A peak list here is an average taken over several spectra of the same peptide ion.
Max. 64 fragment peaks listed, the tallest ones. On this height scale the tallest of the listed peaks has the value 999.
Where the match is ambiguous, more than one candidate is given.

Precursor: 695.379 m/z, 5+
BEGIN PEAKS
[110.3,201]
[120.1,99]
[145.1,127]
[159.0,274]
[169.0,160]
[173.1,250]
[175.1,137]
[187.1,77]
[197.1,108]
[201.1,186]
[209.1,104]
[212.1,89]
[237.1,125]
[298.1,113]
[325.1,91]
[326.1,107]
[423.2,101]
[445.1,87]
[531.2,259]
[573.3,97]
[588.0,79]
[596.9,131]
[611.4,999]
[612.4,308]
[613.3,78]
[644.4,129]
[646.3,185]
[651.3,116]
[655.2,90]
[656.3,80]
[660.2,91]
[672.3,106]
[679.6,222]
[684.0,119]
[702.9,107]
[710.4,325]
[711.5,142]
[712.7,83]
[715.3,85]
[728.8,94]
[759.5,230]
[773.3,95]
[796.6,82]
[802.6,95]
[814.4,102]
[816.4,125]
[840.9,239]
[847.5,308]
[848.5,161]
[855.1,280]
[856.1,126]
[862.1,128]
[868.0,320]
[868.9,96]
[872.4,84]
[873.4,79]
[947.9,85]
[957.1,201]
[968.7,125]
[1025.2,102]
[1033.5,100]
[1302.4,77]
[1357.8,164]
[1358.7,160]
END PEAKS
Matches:
- LSQFC[+57.0215]HVPVENILNIHDVPNLWHVPLILR (confidence 0.99)
Modified residues: carbamidomethylation on C5; Chemical formula: C161H250N44O40S; Calculated monoisotopic mass: 3471.8602 Da; Matched intensity: 55%; Stretches of unproven order: L1-S2, Q3-H6, P8-V9, N11-I12, N14-I15, H16-V18, P19-L21, P25-L28
Peak annotations: y5 (611.4), y6 (710.4), y22 3+ (868.0), y5 isotope (612.4), y7 (847.5), y14 2+ (855.1), imm. W (159.0), a2 (173.1), y19 3+ (759.5), y11 2+ (679.6), b2 (201.1), y16 3+ (646.3), y11 (1357.8), y7 isotope (848.5), y11 isotope (1358.7), y6 isotope (711.5), y1 (175.1), y16 2+ (968.7), y17 3+ (684.0), y17 2+ (1025.2), y8 (1033.5), imm. F (120.1), y20 3+ (802.6), b6 (773.3), b7 (872.4)

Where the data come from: Source organism: Zea mays. Acquired with HCD fragmentation. The fragment scans are low resolution (about ±0.5 m/z).